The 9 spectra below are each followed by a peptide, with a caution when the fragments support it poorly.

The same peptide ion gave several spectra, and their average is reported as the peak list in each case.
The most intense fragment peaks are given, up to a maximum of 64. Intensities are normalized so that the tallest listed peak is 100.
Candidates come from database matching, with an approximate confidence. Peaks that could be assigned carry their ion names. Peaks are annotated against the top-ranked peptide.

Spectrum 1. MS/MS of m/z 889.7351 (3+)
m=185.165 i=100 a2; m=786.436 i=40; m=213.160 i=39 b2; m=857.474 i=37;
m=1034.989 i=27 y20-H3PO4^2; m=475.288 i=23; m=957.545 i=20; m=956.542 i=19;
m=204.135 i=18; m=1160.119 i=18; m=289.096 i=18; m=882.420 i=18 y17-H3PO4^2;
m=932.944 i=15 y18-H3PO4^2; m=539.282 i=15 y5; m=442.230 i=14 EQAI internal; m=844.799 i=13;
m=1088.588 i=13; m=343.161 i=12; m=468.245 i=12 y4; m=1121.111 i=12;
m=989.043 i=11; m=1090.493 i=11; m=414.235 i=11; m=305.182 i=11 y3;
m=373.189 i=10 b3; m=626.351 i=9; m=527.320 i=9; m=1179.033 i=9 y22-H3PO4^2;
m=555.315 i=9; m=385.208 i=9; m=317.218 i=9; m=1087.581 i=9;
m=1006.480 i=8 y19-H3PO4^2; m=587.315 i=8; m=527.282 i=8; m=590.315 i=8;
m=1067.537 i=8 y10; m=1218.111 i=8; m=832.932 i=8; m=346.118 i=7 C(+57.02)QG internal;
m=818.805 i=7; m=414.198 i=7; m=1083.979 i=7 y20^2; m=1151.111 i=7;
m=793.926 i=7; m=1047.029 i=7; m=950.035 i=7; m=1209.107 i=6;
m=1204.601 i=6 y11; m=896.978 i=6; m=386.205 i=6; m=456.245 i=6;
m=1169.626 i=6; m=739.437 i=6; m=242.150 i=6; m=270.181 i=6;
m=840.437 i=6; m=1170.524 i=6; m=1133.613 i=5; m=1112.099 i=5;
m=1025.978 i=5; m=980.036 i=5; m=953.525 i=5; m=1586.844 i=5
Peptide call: VIC(+57.02)QGFTGSQGT(+79.97)FHSEQAIAYGTK
Reliability: possible, 50%
Next best: VIC(+57.02)QGFTGS(+79.97)QGTFHSEQAIAYGTK, unlikely, 35%

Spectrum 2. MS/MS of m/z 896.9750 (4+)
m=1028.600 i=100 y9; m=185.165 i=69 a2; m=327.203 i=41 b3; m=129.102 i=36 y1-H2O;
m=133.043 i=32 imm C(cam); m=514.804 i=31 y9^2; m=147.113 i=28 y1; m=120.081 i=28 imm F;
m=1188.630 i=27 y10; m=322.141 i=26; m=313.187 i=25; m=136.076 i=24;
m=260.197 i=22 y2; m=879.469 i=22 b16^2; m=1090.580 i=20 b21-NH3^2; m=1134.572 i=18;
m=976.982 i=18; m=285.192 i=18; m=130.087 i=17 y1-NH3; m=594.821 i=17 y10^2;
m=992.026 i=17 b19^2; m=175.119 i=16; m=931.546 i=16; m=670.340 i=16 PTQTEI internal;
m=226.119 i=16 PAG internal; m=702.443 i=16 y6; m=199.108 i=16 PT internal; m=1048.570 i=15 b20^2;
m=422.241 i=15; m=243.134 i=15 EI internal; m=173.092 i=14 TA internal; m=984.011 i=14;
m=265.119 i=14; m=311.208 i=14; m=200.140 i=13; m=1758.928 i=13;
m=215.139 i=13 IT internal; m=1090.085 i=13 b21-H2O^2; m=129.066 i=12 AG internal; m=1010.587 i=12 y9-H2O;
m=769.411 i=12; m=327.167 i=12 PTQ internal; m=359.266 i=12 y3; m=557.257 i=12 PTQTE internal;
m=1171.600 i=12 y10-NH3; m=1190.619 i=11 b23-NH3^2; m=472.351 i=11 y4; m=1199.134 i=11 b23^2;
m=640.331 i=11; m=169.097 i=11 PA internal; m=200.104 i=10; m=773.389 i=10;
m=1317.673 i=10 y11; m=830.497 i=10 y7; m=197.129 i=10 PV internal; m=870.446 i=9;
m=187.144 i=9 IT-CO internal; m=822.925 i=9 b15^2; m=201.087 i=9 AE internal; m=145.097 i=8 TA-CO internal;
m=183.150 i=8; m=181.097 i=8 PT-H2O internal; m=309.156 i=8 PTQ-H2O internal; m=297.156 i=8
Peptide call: VINLSLGFSHPVDHQLPAGITAEC(+57.02)PTQTEIVLK
Reliability: probable, 90%
Bond coverage: 14 of 32

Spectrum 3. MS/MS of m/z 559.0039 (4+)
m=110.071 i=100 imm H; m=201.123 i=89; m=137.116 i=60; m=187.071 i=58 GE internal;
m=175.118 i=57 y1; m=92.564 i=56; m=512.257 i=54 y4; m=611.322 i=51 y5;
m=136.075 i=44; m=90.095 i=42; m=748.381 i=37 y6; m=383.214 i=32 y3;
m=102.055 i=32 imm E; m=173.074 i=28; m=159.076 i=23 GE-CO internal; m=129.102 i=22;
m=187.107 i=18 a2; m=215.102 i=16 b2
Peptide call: VDLDGNPCGELDEQHVEHAR
Reliability: probable, 90%
Bond coverage: 6 of 19

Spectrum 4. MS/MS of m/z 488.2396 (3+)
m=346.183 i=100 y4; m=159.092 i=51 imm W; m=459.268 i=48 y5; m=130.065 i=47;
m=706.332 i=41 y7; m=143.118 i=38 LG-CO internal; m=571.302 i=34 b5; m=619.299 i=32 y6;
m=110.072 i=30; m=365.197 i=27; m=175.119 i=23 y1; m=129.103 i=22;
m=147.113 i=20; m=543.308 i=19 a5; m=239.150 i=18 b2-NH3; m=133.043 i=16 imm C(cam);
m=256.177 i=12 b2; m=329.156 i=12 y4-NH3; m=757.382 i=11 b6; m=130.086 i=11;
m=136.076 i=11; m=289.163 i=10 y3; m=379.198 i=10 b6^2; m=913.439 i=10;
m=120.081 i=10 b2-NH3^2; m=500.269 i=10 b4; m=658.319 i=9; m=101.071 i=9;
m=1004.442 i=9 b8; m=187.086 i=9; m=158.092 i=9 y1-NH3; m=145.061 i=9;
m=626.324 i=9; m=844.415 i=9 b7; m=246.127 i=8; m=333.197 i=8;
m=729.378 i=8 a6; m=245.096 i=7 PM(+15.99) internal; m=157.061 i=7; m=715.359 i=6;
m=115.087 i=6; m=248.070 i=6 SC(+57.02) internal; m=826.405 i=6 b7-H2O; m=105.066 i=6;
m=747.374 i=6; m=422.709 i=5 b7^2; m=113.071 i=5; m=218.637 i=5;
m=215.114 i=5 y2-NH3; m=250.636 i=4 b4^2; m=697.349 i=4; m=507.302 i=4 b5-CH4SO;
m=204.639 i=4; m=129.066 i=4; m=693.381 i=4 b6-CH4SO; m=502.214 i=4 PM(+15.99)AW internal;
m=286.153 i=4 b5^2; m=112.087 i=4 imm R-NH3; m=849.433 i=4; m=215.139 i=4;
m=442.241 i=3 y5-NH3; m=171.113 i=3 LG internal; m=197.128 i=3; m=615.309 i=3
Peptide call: VRPM(+15.99)AWSC(+57.02)LGGGR
Reliability: confident, 99%
Bond coverage: 9 of 12

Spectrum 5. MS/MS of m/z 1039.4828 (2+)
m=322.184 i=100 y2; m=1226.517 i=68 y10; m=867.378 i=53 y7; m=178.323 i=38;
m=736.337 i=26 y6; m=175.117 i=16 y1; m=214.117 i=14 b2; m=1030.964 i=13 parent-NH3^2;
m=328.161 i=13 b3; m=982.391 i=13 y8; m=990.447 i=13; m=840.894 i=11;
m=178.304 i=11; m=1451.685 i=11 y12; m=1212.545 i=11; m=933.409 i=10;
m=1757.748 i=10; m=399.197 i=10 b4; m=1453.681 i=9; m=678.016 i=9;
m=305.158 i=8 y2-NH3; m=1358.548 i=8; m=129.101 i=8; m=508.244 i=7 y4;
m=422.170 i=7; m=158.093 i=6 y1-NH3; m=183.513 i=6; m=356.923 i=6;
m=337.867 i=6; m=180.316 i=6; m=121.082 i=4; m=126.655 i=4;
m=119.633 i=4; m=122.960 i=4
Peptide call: VNNAGGGGPKPFDMPMADFR
Reliability: confident, 99%
Bond coverage: 11 of 19

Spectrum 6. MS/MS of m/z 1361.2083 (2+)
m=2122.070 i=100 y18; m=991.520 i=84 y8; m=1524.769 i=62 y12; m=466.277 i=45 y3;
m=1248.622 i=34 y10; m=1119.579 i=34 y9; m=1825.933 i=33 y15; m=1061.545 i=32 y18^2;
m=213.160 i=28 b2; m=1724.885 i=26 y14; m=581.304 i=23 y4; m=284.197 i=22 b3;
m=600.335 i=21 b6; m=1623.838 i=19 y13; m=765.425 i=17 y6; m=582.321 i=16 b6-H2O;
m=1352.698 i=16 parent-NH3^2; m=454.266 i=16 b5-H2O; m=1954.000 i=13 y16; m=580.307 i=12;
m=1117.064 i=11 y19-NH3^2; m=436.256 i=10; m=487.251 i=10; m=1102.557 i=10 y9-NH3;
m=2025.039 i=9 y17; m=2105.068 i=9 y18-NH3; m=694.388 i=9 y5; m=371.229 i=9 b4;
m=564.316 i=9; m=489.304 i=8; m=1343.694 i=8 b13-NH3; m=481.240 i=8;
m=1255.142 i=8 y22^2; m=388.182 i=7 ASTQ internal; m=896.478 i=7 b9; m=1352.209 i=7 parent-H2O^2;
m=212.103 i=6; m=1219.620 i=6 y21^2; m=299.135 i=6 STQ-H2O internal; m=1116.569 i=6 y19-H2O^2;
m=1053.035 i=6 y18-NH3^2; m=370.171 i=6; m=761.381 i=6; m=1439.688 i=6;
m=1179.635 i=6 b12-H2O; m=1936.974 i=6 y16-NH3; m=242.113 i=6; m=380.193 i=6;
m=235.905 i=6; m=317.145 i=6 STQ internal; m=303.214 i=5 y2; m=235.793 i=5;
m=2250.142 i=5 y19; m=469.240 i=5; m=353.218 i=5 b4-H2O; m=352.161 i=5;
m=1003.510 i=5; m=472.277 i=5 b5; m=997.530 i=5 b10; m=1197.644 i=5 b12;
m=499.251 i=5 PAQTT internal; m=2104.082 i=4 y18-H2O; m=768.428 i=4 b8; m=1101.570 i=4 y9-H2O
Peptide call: VIASTQPAQTTVYLEQPEAIDYKR
Reliability: confident, 99%
Bond coverage: 19 of 23

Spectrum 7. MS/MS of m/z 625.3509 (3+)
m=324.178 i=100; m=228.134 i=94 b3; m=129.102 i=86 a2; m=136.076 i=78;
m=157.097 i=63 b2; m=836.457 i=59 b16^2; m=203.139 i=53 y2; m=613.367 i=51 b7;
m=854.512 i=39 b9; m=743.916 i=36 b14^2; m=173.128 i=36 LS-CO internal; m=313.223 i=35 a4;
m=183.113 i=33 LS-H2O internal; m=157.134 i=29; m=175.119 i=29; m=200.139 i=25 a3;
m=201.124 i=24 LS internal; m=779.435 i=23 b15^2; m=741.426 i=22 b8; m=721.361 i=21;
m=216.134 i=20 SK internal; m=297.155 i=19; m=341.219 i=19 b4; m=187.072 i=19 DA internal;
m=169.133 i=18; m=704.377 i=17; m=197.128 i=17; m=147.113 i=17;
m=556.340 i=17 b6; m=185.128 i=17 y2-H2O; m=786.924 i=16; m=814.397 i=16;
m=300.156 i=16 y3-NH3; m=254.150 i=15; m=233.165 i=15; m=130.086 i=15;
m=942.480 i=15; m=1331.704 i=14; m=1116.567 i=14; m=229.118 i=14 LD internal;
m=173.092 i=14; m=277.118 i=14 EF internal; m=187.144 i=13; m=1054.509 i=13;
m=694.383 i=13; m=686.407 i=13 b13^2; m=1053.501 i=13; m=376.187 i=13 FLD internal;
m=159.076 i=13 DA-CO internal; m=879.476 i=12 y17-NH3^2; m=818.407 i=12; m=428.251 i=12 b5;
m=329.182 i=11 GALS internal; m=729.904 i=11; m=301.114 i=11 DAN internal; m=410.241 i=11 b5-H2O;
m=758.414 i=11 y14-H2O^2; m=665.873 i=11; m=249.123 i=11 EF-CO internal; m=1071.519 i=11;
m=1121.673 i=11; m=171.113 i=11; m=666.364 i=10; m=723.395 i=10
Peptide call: VGALSKGQLKEFLDANLA
Reliability: confident, 99%
Bond coverage: 12 of 17

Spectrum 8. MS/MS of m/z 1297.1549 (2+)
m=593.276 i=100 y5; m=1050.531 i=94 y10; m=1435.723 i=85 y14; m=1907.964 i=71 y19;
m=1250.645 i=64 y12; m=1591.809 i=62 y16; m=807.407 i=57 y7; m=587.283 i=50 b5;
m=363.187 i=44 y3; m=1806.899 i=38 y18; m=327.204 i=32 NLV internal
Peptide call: VEMNLVTSQGVGQSIGSVTITETDK
Reliability: probable, 90%
Bond coverage: 10 of 24

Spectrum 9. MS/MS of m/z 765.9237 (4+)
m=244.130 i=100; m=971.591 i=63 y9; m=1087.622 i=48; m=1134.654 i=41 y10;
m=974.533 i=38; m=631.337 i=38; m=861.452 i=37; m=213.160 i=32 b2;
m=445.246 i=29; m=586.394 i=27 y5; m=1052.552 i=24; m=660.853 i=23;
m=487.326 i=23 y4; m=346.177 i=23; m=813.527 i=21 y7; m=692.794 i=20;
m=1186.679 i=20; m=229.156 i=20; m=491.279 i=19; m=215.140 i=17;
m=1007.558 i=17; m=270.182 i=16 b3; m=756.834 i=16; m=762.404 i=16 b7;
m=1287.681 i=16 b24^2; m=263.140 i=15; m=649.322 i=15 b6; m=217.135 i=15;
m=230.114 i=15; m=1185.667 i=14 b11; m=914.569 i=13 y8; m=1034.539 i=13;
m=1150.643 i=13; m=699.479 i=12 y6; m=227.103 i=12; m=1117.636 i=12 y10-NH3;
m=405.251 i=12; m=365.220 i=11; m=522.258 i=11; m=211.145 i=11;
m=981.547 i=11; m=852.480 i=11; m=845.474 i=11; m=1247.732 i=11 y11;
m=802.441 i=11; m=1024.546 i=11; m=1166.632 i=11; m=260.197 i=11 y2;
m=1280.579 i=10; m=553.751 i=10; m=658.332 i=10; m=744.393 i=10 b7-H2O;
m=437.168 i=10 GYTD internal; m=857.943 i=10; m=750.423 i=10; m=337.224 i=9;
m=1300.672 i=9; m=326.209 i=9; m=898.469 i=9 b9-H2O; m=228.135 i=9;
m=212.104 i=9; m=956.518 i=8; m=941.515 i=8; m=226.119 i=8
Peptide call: VIGYTDLPGRLPTQSSQLYGTNLVNLLK
Reliability: confident, 99%
Bond coverage: 14 of 27

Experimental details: In terms of species, the sample is from Escherichia coli. Fragment ions were generated by HCD.